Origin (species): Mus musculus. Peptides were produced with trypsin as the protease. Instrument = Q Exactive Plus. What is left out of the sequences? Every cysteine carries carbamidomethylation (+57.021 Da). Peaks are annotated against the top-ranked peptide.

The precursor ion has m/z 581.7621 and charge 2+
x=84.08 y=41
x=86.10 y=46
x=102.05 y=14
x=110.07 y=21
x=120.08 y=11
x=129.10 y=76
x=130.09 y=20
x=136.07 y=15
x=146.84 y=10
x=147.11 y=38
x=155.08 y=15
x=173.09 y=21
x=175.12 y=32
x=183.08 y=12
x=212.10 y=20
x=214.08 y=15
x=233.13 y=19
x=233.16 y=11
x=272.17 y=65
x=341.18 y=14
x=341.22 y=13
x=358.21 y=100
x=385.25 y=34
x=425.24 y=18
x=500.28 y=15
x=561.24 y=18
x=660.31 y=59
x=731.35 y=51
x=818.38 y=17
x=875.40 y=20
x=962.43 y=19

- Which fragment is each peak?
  {"175.12": "y1 +R", "272.17": "y2 +P", "385.25": "y3 +L", "500.28": "y4 +D", "660.31": "y5 +C", "731.35": "y6 +A", "818.38": "y7 +S", "875.40": "y8 +G", "962.43": "y9 +S", "183.08": "b2-H2O", "102.05": "a1", "173.09": "a2", "86.10": "immonium L/I"}

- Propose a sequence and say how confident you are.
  {"EASGSACDLPR": "99%"}